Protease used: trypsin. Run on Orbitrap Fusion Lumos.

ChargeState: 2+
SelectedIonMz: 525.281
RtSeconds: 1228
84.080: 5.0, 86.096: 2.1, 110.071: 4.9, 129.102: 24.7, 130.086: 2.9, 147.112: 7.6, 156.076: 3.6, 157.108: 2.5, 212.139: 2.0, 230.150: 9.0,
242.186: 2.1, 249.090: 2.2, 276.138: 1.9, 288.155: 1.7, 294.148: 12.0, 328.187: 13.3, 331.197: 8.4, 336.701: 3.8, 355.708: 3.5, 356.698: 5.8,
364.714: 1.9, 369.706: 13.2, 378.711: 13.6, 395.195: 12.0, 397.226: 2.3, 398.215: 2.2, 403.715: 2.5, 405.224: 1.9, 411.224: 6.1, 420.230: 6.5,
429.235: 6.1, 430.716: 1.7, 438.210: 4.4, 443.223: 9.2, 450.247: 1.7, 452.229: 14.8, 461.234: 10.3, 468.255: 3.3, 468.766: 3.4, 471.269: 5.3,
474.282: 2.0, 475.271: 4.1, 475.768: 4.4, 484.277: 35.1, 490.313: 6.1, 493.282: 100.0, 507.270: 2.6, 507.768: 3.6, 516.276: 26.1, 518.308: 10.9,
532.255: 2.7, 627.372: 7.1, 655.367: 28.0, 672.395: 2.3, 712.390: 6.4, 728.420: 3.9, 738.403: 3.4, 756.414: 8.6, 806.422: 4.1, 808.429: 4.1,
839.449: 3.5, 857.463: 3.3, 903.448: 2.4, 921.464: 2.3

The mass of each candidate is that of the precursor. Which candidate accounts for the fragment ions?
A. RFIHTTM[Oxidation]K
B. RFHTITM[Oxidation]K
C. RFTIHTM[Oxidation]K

RFTIHTM[Oxidation]K, labeled C. Matched b and y ion counts: 9 for A, 9 for B and 12 for C.

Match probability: 99%
Assigned peaks: parent-64^2+ (493.282); b5 (655.367); parent-18^2+ (516.276); y1-18 (129.102); b7^2+ (452.229); b6^2+ (378.711); b5^2+ (328.187); b6-18^2+ (369.706); y2 (294.148); y3 (395.195); b4 (518.308); b7-18^2+ (443.223); y2-64 (230.150); b6 (756.414); y3-64 (331.197); y1 (147.112); a5 (627.372); a4 (490.313); Imm-K-17 (84.080); Imm-H (110.071); a6 (728.420); b7-64 (839.449); b6-18 (738.403); y4-64 (468.255); y1-17 (130.086); y4 (532.255); b7 (903.448); Imm-L/I (86.096); b3 (405.224); y2-18 (276.138)